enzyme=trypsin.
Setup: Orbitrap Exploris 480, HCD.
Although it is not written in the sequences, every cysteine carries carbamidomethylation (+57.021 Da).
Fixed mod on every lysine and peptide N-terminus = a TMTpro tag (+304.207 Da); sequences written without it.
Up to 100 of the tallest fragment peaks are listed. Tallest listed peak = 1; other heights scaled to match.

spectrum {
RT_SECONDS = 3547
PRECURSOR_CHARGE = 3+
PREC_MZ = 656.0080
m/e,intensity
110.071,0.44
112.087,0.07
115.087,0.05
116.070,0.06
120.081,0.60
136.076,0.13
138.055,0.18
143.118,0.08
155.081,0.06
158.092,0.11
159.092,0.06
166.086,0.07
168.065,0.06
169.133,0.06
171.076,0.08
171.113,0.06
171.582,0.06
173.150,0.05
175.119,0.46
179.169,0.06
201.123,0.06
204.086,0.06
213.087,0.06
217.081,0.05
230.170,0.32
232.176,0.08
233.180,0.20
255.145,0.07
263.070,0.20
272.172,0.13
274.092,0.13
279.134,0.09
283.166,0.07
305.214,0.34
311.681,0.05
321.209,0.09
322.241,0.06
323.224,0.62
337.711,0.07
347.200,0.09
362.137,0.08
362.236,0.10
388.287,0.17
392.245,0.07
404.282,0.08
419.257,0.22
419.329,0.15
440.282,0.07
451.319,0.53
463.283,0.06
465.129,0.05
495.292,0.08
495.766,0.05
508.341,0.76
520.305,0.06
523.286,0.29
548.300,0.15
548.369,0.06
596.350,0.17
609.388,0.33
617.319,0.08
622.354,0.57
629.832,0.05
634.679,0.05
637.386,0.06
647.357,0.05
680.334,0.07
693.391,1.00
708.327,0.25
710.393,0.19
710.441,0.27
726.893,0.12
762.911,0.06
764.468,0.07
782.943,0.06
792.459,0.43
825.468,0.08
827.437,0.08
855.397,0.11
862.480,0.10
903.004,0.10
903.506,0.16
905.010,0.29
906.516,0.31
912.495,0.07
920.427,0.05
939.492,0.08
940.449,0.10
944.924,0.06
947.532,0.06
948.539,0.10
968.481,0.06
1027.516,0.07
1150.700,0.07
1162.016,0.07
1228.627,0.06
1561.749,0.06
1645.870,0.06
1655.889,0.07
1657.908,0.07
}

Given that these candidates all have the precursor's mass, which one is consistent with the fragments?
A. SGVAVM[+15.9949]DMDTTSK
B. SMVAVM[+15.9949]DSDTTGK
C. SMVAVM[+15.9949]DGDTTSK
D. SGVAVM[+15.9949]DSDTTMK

Answer: B (SMVAVM[+15.9949]DSDTTGK). Matched b and y ions stand at 2 for A, 13 for B, 9 for C and 2 for D.

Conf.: very high
Identified fragments: {"305.214": "intact tag", "362.137": "VM[+15.9949]D internal", "392.245": "b_1", "451.319": "y_1", "465.129": "M[+15.9949]DSD internal", "495.292": "a_2", "508.341": "y_2", "523.286": "b_2", "609.388": "y_3", "622.354": "b_3", "634.679": "precursor-CH4SO^3", "693.391": "b_4", "710.441": "y_4", "764.468": "a_5", "792.459": "b_5", "825.468": "y_5", "912.495": "y_6", "939.492": "b_6", "1027.516": "y_7"}